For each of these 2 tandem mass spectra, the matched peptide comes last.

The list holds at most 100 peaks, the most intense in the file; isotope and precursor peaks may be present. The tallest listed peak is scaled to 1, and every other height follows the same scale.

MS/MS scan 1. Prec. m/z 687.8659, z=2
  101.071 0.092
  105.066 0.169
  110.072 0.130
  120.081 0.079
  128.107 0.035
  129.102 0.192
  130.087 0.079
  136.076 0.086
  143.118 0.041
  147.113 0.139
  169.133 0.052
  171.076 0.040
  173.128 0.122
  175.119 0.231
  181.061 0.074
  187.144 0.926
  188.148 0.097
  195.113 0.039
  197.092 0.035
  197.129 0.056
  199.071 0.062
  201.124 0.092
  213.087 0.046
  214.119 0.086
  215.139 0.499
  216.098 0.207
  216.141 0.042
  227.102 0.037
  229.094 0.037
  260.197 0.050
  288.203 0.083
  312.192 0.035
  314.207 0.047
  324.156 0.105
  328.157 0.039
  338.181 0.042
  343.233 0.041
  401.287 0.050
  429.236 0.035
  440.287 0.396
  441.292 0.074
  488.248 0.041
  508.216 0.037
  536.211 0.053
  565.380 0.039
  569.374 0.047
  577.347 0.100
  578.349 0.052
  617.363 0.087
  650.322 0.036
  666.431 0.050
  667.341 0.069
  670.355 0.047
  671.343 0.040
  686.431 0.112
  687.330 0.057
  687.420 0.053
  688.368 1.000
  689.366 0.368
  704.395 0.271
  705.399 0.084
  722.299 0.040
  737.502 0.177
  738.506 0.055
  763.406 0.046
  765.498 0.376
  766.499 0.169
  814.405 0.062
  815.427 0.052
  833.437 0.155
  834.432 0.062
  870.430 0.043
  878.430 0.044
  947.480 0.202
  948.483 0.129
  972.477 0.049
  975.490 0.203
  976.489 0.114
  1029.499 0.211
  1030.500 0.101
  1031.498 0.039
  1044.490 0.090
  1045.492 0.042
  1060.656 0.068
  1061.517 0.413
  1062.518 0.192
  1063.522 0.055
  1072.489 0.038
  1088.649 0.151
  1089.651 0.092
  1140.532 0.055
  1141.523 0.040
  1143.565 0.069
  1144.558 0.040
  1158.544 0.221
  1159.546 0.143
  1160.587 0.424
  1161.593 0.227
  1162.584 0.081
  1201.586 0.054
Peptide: TIVNNESSEILR
Match probability: 0.99
Other possibilities: none found
PTMs: none | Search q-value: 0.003 | Stretches of unproven order: T1-I2, S8-E9
Identified fragments: 175.119: y1 | 288.203: y2 | 401.287: y3 | 617.363: y5 | 704.395: y6 | 833.437: y7 | 947.480: y8 | 1061.517: y9 | 1160.587: y10 | 215.139: b2 | 314.207: b3 | 671.343: b6 | 815.427: y7-H2O | 1044.490: y9-NH3 | 1143.565: y10-NH3 | 197.129: b2-H2O | 187.144: a2 | 188.148: a2 isotope | 216.141: b2 isotope | 705.399: y6 isotope | 948.483: y8 isotope | 1045.492: y9-NH3 isotope | 1062.518: y9 isotope | 1063.522: y9 2nd isotope | 1144.558: y10-NH3 isotope | 1161.593: y10 isotope

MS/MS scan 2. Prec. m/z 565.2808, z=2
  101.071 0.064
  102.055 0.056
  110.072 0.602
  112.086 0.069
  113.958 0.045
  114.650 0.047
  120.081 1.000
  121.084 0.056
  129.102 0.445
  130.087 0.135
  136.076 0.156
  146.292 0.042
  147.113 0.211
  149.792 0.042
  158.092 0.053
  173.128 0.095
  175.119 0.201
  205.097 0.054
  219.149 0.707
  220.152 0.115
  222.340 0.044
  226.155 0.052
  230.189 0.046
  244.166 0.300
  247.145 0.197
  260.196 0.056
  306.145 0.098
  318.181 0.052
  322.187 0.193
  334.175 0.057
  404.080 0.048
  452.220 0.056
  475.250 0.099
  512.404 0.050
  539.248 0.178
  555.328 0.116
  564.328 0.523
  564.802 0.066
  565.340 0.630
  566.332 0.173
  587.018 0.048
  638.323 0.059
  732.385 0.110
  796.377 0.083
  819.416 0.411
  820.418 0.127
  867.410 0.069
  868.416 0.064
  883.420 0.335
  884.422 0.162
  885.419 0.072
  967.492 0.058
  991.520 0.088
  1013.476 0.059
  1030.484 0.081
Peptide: VFSGTVSTGM(+15.99)K
Match probability: 0.99
Other possibilities: none found
PTMs: oxidation on M10 | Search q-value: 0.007 | Stretches of unproven order: G4-T5, T8-M10
Identified fragments: 147.113: y1 | 452.220: y4 | 539.248: y5 | 638.323: y6 | 796.377: y8 | 883.420: y9 | 1030.484: y10 | 247.145: b2 | 334.175: b3 | 129.102: y1-H2O | 130.087: y1-NH3 | 475.250: y5-CH4SO | 732.385: y8-CH4SO | 819.416: y9-CH4SO | 219.149: a2 | 120.081: immonium F | 121.084: immonium F isotope | 220.152: a2 isotope | 820.418: y9-CH4SO isotope | 884.422: y9 isotope | 885.419: y9 2nd isotope

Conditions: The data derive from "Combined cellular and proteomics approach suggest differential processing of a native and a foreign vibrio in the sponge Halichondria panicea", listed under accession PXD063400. Protein cleavage by trypsin. Setup: Q Exactive Plus, HCD.